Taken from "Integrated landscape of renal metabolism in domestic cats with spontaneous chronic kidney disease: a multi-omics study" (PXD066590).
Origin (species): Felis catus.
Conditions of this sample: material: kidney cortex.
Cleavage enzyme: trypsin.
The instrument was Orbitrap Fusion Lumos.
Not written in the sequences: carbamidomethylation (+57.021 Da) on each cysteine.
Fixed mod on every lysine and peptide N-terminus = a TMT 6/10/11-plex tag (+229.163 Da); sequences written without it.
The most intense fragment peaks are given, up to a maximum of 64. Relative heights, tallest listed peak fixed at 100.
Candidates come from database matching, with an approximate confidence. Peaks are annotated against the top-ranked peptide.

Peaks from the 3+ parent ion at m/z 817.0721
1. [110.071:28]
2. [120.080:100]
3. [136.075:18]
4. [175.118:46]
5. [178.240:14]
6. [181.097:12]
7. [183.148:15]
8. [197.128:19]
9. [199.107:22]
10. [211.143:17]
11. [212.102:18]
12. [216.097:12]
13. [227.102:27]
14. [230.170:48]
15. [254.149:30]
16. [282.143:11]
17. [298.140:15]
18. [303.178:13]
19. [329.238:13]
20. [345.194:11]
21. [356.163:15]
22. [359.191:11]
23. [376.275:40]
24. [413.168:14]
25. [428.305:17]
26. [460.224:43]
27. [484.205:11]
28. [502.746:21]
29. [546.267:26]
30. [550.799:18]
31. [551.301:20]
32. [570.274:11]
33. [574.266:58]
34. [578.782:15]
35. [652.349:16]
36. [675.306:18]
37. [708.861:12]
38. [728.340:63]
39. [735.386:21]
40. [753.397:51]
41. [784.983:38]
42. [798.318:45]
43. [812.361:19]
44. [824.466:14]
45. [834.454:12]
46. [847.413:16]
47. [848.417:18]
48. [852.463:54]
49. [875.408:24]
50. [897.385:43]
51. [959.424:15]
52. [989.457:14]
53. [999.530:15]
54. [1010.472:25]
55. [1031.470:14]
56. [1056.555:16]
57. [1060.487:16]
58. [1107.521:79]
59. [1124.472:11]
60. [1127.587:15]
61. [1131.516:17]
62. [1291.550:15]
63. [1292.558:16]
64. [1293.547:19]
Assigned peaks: {"immonium F": 120.080, "immonium Y": 136.075, "y1": 175.118, "whole tag": 230.170, "int(IVSC)": 460.224, "b3": 551.301, "b4": 652.349, "b5-H2O": 735.386, "b5": 753.397, "y6": 798.318, "a6": 824.466, "b6-H2O": 834.454, "b6": 852.463, "y7": 897.385, "b7": 999.530, "y8": 1010.472, "b8": 1056.555, "y9": 1107.521, "b9": 1127.587}
Shortlist:
1) YSATTVFGANTPIVSCNFDR, high
Mods: only the fixed ones
Cleavages seen: 12 of 19
Species: Felis catus
Neutral mass: 2448.194 Da
Stretches of unproven order: Y1-A3, N10-T11, S15-D19